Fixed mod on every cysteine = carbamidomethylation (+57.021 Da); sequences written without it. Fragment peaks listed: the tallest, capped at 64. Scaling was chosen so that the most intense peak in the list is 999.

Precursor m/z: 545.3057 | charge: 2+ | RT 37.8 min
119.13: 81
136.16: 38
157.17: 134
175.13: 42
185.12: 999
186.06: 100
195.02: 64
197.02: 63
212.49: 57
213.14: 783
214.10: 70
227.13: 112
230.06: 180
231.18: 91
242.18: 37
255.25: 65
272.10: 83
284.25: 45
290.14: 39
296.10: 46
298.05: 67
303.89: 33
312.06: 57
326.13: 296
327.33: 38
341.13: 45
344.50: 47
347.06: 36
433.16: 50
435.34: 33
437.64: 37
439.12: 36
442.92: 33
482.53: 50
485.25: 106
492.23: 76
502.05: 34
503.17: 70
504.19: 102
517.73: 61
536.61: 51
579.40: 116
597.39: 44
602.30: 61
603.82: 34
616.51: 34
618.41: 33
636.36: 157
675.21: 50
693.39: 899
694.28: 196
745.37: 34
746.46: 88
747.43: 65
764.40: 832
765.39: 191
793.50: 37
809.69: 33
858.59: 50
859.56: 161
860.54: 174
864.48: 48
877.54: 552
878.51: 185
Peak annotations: 136.16 imm(Y), 157.17 y1-H2O, 175.13 y1, 185.12 a2, 213.14 b2, 255.25 y2-NH3, 272.10 y2, 326.13 b3, 435.34 y3, 492.23 y4, 579.40 y5, 618.41 y6-H2O, 636.36 y6, 693.39 y7, 694.28 y7 iso1, 746.46 y8-H2O, 764.40 y8, 765.39 y8 iso1, 859.56 y9-H2O, 860.54 y9-NH3, 877.54 y9, 878.51 y9 iso1
Call: VIIAGGSGYPR
P(correct): 99%
Not ruled out: none
Modifications: none; Elemental formula: C49H80N14O14; Monoisotopic mass: 1088.5978 Da; Precursor error: -0.9 ppm; Intensity explained: 72%; Cleavages seen: 9 of 10; Protein: Serine hydroxymethyltransferase (glyA, A9VYW6); Position in protein: 182-192; Taxon: Methylorubrum extorquens; Measured neutral mass: 1088.597 Da; Order taken from the database: V1-I2

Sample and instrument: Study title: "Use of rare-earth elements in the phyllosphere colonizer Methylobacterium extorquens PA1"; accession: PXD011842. Organism: Methylorubrum extorquens PA1. Digestion of the proteins employed trypsin. Instrument: Orbitrap Fusion, HCD. Fragment m/z values are accurate only to about 0.5.